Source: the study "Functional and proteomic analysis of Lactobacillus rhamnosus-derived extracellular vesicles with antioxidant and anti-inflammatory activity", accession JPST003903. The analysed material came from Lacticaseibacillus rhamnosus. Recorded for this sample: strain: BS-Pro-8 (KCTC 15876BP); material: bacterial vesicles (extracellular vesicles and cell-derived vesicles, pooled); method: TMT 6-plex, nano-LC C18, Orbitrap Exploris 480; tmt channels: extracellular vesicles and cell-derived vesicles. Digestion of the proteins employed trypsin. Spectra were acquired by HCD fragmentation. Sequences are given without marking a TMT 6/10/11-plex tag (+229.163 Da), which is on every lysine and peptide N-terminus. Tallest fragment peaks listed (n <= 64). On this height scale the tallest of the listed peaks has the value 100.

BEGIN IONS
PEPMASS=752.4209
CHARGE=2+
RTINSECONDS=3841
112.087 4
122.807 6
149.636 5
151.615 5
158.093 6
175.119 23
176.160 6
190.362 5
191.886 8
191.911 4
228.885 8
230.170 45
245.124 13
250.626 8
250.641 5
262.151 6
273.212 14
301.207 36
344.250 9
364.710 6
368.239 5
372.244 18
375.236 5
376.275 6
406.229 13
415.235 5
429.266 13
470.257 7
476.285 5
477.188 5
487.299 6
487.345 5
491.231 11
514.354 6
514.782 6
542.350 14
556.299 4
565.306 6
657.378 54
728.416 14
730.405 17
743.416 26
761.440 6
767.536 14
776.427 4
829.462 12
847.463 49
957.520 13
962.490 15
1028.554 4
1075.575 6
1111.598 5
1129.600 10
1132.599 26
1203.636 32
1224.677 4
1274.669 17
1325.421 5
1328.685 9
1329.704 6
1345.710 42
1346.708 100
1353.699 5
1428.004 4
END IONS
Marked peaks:
m/z 175.12: y1 +R
m/z 262.15: y2 +S
m/z 375.24: y3 +I
m/z 476.29: y4 +T
m/z 776.43: y7 +TQA
m/z 847.46: y8 +A
m/z 962.49: y9 +D
m/z 1075.58: y10 +I
m/z 1132.60: y11 +G
m/z 1203.64: y12 +A
m/z 301.21: b1 +A
m/z 372.24: b2 +A
m/z 429.27: b3 +G
m/z 542.35: b4 +I
m/z 657.38: b5 +D
m/z 728.42: b6 +A
m/z 829.46: b7 +T
m/z 957.52: b8 +Q
m/z 1028.55: b9 +A
m/z 1129.60: b10 +T
m/z 158.09: y1-NH3
m/z 245.12: y2-NH3
m/z 1111.60: b10-H2O
m/z 1224.68: b11-H2O
m/z 273.21: a1
m/z 344.25: a2
m/z 514.35: a4
m/z 743.42: p-H2O 2+
m/z 112.09: imm R-NH3
m/z 230.17: tag ion
Assignment: AAGIDATQATISR
Posterior probability: 99%
Modifications: only the fixed ones
Calculated mass: 1502.8256 Da
Explained intensity: 57%
Bond coverage: 12 of 12
Organism: Lacticaseibacillus rhamnosus
Neutral mass: 1502.827 Da
Residues whose order the peaks leave open: none